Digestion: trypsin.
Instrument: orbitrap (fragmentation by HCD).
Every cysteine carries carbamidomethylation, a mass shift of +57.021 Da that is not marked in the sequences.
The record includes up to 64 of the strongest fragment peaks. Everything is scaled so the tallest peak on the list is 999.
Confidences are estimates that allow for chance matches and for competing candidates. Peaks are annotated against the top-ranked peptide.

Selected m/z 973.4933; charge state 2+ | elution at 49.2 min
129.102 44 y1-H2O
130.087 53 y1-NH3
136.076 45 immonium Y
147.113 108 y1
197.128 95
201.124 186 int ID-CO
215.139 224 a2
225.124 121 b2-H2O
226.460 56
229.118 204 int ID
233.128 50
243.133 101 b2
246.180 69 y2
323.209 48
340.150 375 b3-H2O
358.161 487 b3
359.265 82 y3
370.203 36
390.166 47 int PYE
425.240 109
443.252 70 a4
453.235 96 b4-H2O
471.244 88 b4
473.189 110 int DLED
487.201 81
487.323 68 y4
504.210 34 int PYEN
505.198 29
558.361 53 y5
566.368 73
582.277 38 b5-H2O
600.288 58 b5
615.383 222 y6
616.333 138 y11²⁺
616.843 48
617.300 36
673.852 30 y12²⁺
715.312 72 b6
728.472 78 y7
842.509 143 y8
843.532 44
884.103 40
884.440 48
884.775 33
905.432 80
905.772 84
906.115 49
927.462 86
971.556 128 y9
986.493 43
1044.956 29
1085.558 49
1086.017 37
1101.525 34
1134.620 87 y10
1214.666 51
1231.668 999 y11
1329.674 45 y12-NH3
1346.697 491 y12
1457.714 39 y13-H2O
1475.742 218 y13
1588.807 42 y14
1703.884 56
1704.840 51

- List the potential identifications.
  EIDLEDPYENLGAQLVK
Chance of being right: 99%